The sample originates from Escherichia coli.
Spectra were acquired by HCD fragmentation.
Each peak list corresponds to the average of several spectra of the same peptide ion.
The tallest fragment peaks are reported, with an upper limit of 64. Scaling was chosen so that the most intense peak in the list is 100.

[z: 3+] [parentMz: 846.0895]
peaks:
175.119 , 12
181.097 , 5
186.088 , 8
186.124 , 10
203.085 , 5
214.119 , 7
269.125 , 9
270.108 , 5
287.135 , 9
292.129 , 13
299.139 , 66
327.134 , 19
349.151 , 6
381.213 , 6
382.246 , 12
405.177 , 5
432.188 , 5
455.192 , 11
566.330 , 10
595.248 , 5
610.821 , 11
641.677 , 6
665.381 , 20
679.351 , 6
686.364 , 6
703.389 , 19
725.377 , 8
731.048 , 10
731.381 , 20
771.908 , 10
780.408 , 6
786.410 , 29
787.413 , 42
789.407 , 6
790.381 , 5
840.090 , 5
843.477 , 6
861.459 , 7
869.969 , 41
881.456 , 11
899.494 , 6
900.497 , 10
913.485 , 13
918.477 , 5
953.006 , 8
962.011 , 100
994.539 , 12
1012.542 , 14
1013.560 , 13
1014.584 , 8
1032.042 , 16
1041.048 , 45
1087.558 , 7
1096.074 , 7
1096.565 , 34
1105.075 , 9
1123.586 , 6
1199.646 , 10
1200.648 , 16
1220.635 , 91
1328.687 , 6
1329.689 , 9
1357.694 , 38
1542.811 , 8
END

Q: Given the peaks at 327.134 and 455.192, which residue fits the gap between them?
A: The step is 128.058; glutamine (Q) has residue mass 128.059 and matches it.

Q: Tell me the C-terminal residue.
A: Arginine, symbol R.

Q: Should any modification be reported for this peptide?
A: Yes, list carboxymethylation on K10.

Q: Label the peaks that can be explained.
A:
y1	175.119
internal QGT-H2O	269.125
internal QGT	287.135
a2	299.139
b2	327.134
internal YQG	349.151
internal PSPV	381.213
b3	455.192
b5-H2O	595.248
y10^2+	610.821
y5	665.381
y11^2+	679.351
y6	780.408
parent-H2O^3+	840.090
y14-H2O^2+	861.459
y7	881.456
y8	994.539
y19-H2O^2+	1096.565
y9	1123.586
y10	1220.635
y11	1357.694

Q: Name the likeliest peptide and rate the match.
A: YYQGTPSPVK(+58.01)HPELTDMVIFR
Reliability: 0.99

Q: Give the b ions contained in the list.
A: b2 and b3.

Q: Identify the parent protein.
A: Isocitrate dehydrogenase [NADP] (icd, P08200), residues 133 to 153.